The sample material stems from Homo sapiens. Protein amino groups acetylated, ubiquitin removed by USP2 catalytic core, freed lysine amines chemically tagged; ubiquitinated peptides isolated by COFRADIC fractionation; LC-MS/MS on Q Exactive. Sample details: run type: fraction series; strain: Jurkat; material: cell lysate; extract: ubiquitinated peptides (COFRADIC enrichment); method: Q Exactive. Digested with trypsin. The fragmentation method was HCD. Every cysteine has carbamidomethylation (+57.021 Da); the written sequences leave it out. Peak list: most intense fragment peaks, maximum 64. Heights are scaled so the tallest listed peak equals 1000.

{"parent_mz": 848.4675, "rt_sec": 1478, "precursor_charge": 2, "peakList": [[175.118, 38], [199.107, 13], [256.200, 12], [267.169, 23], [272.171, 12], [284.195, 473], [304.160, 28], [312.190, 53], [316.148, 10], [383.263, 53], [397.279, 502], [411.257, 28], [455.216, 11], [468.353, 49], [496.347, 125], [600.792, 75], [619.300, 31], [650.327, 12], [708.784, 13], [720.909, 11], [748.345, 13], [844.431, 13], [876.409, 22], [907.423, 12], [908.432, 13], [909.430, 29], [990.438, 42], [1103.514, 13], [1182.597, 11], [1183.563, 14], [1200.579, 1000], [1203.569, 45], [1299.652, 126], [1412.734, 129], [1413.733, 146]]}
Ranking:
1. [Acetyl]-LKLVPLNQESVEER: 99%
Elemental formula: C74H126N20O25
Precursor error: +0.1 ppm
Cleavages seen: 9 of 13
From protein: Nuclear pore complex protein Nup93 (NUP93, Q8N1F7)
Protein positions: 717-730
Protein's organism: Homo sapiens
Measured neutral mass: 1694.920 Da
What each peak is: y1 175.12, y2 304.16, y5 619.30, y6 748.35, y7 876.41, y8 990.44, y10 1200.58, y10²⁺ 600.79, y11 1299.65, y11²⁺ 650.33, y12 1412.73, b2 284.20, b3 397.28, b4 496.35, y10-NH3 1183.56, b2-NH3 267.17, a2 256.20, a4 468.35, ESV internal 316.15, y12 M+1 1413.73